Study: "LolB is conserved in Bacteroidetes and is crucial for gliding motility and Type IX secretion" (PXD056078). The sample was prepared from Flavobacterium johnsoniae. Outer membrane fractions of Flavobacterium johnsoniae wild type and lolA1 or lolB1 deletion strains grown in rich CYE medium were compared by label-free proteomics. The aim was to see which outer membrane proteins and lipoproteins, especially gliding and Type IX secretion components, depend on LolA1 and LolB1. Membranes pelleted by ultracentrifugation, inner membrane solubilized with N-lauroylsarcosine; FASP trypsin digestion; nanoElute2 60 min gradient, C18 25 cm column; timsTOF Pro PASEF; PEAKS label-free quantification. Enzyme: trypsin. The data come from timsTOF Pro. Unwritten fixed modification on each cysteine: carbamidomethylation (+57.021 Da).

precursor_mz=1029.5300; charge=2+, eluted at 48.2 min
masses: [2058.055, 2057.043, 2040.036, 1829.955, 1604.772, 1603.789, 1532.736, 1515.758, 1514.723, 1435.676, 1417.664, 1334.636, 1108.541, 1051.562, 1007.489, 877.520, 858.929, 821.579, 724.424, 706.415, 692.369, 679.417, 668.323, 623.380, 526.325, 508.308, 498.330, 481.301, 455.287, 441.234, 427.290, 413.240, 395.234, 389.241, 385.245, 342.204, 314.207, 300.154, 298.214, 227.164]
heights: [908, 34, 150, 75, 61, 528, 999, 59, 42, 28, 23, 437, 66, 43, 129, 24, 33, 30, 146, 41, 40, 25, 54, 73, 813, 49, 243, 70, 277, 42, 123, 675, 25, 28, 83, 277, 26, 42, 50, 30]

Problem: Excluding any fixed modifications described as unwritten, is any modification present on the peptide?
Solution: None.

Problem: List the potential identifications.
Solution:
#1 IDILAPTPETPSMTMALEK (high, 99%)

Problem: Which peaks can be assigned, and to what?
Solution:
298.214 int ILA
314.207 a3
342.204 b3
389.241 y3
413.240 int DILA
427.290 a4
455.287 b4
498.330 a5
508.308 b5-H2O
526.325 b5
623.380 b6
692.369 y6
706.415 b7-H2O
724.424 b7
858.929 y16^2+
1007.489 y9
1051.562 b10
1108.541 y10
1334.636 y12
1417.664 y13-H2O
1435.676 y13
1514.723 y14-H2O
1532.736 y14
1603.789 y15
1829.955 y17
2058.055 prec

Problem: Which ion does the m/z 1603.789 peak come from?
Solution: m/z: 1603.789 | Ion: y15 | Description: the last 15 residues (APTPETPSMTMALEK), charge 1+

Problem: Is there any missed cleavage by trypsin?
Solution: None.